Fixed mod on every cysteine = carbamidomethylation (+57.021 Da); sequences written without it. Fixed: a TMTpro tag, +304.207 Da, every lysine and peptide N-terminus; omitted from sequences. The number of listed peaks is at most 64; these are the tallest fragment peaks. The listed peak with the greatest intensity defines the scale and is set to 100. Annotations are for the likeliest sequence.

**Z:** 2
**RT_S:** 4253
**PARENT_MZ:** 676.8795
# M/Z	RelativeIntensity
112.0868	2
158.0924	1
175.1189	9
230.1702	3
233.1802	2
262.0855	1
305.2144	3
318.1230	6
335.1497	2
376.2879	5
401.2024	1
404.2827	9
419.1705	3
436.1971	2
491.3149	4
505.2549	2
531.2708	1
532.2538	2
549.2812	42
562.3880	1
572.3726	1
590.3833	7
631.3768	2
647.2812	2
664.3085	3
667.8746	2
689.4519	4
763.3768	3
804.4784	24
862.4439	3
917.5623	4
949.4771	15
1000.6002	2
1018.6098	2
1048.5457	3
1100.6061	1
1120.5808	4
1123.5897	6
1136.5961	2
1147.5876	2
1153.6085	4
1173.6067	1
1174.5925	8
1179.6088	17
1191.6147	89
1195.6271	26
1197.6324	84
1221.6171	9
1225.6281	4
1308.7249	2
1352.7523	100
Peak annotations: y1 +R (175.1189); y2 +C (335.1497); y3 +T (436.1971); y4 +L (549.2812); y5 +D (664.3085); y6 +V (763.3768); y7 +V (862.4439); y8 +S (949.4771); b1 +V (404.2827); b2 +S (491.3149); b3 +V (590.3833); b4 +V (689.4519); b5 +D (804.4784); b6 +L (917.5623); b7 +T (1018.6098); y1-NH3 (158.0924); y2-NH3 (318.1230); y3-NH3 (419.1705); y4-H2O (531.2708); y4-NH3 (532.2538); y5-NH3 (647.2812); b3-H2O (572.3726); b7-H2O (1000.6002); a1 (376.2879); a3 (562.3880); prec-H2O 2+ (667.8746); prec (1352.7523); int. SVVD (401.2024); imm(R-NH3) (112.0868); intact tag (305.2144)
Proposed sequence: VSVVDLTCR, 99%
Modified residues: only the fixed ones
Monoisotopic mass: 1351.7454 Da
Matched intensity: 49%
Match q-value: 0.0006
Neutral mass: 1351.744 Da
Order taken from the database: none

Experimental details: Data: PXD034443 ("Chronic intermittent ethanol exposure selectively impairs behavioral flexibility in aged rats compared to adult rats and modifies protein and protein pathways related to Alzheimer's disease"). The analysed material came from Rattus norvegicus. Recorded for this sample: material: hippocampus; time: young adult (8 weeks old at start); tmt mix: ethanol gavage and water gavage rats; fraction: 6. Proteins were subjected to digestion with trypsin. The experiment used Q Exactive HF as its mass spectrometer.